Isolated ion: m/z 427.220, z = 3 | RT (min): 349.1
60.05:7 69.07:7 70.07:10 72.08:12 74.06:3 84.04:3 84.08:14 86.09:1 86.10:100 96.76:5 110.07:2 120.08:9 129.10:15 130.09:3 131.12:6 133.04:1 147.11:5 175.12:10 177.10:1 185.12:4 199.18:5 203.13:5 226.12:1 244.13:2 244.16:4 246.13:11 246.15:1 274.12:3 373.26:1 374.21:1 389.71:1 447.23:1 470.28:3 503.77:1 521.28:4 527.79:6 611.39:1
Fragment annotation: {"y1 +R": 175.12, "y2 +A": 246.15, "y3 +Q": 374.21, "y4 +F": 521.28, "y6^2+ +KE": 389.71, "y7^2+ +D": 447.23, "y8^2+ +I": 503.77, "b2 +IC(cam)": 274.12, "a2": 246.13, "int. DK": 244.13, "E-H2O immonium": 84.04, "K-NH3 immonium": 84.08, "L/I immonium": 86.10, "F immonium": 120.08, "C(cam) immonium": 133.04}
Sequences that fit:
1. IC(cam)IDKEFQAR	secure, 99%
PTMs: carbamidomethylation on C2
Formula: C55H90N16O17S
Theoretical neutral mass: 1278.6391 Da
Explained intensity: 61%
Bond coverage: 7 of 9
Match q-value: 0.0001
Measured neutral mass: 1278.638 Da

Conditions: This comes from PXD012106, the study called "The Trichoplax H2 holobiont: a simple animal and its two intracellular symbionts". Sample organism: Trichoplax sp. H2. The digest was prepared with trypsin. MS2 spectra: HCD, acquired on Q Exactive.